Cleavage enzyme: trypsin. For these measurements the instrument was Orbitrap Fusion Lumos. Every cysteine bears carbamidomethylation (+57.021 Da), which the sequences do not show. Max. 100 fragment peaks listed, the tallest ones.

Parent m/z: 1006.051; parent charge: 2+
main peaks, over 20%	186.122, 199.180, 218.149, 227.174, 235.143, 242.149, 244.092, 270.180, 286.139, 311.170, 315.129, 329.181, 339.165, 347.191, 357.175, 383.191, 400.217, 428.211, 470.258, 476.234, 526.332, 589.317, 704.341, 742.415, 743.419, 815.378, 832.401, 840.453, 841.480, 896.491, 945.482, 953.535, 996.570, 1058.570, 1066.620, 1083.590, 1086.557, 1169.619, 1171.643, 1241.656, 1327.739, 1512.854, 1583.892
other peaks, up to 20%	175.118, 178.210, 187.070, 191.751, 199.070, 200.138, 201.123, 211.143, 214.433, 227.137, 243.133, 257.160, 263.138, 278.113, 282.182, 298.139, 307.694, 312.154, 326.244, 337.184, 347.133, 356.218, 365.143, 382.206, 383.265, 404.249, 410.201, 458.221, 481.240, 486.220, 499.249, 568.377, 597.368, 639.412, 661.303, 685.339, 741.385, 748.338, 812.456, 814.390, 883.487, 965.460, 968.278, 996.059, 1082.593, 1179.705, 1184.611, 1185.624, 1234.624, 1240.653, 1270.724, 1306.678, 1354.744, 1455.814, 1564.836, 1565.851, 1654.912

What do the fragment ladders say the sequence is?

Precursor: m/z 1006.051; charge: 2+; neutral mass: 2010.087 Da.

Stepping through the y ions from the C-terminus, beginning from water plus a proton (19.018):
y2 218.149: +199.131 = a mass that would fit A + K
y3 347.191: +129.042 = E
y4 476.234: +129.043 = E
y5 589.317: +113.083 = L/I
y6 704.341: +115.024 = D
y7 832.401: +128.060 = Q
y8 945.482: +113.081 = L/I
y9 1058.570: +113.088 = L/I
y10 1171.643: +113.073 = L/I
y11 1270.724: +99.081 = V
y12 1327.739: +57.015 = G
y14 1512.854: +185.115 = a mass that would fit G + K
y15 1583.892: +71.038 = A
MH+ - last y ion: 427.20 = a gap that this step does not resolve

b ions, from the N-terminus, starting at a proton (1.007):
b? 187.070: +186.063 = a mass that would fit W, or A + D, or E + G
b? 244.092: +57.022 = G
b? 357.175: +113.083 = L/I
b? 428.211: +71.036 = A
b? 499.249: +71.038 = A
b? 741.385: +242.136 = a mass that would fit E + L/I, or K + N
b? 840.453: +99.068 = V
b? 953.535: +113.082 = L/I
b? 1066.620: +113.085 = L/I
b? 1179.705: +113.085 = L/I

Putting the steps together: [186.063]GLAA[185.115]GVLLLQDLEE[199.131]. This is not a full sequence. Leu and Ile weigh the same, so both are written L.

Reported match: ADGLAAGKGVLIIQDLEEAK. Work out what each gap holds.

186.063: AD, 186.064 by calculation
185.115: GK, 185.116 by calculation
199.131: AK, 199.132 by calculation
Whole peptide: calculated 2010.100 Da, measured 2010.087.

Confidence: very high
Explained peaks: int GK 186.122, b2 187.070, int LI-CO 199.180, y2-H2O 200.138, y2-NH3 201.123, y2 218.149, int LI 227.174, int IQ 242.149, int LE 243.133, b3 244.092, int AGK 257.160, int GVL 270.180, int DGL 286.139, int VLI 326.244, y3-H2O 329.181, b4-H2O 339.165, y3 347.191, b4 357.175, int GVLI 383.265, a5 400.217, b5-H2O 410.201, b5 428.211, y4-H2O 458.221, int IIQD 470.258, y4 476.234, b6-H2O 481.240, int QDLE 486.220, b6 499.249, y5 589.317, y6 704.341, b9 741.385, a10 812.456, y7-H2O 814.390, y7-NH3 815.378, y7 832.401, b10 840.453, y8 945.482, b11 953.535, y9 1058.570, b12 1066.620, y10 1171.643, b13 1179.705, y11 1270.724, y12 1327.739, y14 1512.854, y15 1583.892